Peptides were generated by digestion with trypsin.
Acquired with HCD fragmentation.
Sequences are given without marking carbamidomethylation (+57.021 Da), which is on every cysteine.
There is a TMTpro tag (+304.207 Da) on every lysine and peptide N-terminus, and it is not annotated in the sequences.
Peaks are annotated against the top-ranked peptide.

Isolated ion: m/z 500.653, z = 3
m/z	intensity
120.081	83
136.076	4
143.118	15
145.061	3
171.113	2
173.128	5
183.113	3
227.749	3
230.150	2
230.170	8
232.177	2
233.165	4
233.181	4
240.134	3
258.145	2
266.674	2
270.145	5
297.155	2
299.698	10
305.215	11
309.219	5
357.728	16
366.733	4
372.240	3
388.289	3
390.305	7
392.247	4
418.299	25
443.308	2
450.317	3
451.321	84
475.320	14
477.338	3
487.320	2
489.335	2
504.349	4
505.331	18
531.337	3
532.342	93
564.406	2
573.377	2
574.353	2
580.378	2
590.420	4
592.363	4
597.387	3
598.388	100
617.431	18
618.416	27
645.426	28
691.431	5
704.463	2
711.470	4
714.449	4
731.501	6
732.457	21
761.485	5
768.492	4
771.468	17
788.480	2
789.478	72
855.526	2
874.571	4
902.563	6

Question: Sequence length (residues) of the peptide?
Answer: Residues: 9.

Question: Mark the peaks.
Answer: 451.321 [y1]; 598.388 [y2]; 299.698 [y2^2]; 711.470 [y3]; 768.492 [y4]; 855.526 [y5]; 418.299 [b1]; 475.320 [b2]; 532.342 [b3]; 645.426 [b4]; 732.457 [b5]; 789.478 [b6]; 902.563 [b7]; 580.378 [y2-18]; 714.449 [b5-18]; 771.468 [b6-18]; 390.305 [a1]; 504.349 [a3]; 617.431 [a4]; 704.463 [a5]; 761.485 [a6]; 874.571 [a7]; 143.118 [int GI-28]; 145.061 [int SG]; 171.113 [int GI]; 240.134 [int GIS-18]; 258.145 [int GIS]; 120.081 [immonium F]; 305.215 [intact tag]

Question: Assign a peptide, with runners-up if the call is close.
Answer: IGGISGIFK
Certainty: 99%

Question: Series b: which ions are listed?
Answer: b1, b2, b3, b4, b5, b6 and b7.

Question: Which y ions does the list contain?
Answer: y1, y2, y3, y4 and y5.

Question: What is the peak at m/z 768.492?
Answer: The peak at m/z 768.492 belongs to y4, i.e. the last 4 residues (GIFK), charge 1+.